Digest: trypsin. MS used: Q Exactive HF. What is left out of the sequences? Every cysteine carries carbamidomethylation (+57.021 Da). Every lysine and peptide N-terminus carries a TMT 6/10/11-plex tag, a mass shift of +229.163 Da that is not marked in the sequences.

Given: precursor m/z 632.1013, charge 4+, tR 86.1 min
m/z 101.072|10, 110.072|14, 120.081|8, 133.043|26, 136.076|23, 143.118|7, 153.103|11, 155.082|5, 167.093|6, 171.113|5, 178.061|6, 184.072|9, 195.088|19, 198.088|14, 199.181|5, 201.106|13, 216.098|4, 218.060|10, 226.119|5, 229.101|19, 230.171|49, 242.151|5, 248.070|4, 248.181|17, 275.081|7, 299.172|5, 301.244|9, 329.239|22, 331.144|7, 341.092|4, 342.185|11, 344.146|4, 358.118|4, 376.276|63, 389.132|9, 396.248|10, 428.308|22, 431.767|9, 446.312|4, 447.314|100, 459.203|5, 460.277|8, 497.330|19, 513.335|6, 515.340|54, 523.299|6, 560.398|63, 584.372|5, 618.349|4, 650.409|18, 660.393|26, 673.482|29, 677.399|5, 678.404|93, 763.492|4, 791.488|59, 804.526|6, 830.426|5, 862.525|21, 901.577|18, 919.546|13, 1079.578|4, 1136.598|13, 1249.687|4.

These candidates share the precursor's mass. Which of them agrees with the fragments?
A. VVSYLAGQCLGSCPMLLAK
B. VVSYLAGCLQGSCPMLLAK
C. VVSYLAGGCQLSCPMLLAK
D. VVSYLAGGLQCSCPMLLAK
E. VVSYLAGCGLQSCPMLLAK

Answer E: VVSYLAGCGLQSCPMLLAK. How many b and y ions match? 13 for A, 14 for B, 14 for C, 13 for D and 16 for E.

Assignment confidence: 0.99
Fragment matches:
- y_1, 376.28
- y_2, 447.31
- y_3, 560.40
- y_4, 673.48
- y_5, 804.53
- y_6, 901.58
- b_1, 329.24
- b_2, 428.31
- b_3, 515.34
- b_4, 678.40
- b_5, 791.49
- b_6, 862.53
- b_7, 919.55
- b_8, 1079.58
- b_9, 1136.60
- b_10, 1249.69
- b_3-H2O, 497.33
- b_4-H2O, 660.39
- a_1, 301.24
- a_4, 650.41
- a_5, 763.49
- internal GL-CO, 143.12
- internal GL, 171.11
- internal QS-H2O, 198.09
- internal PM-CO, 201.11
- internal QS, 216.10
- internal GC, 218.06
- internal PM, 229.10
- internal LQ, 242.15
- internal SC, 248.07
- internal GCG, 275.08
- internal GLQ, 299.17
- internal CGL, 331.14
- internal PML, 342.19
- internal CPM, 389.13
- internal CGLQ, 459.20
- imm. Q, 101.07
- imm. C(cam), 133.04
- imm. Y, 136.08
- intact tag, 230.17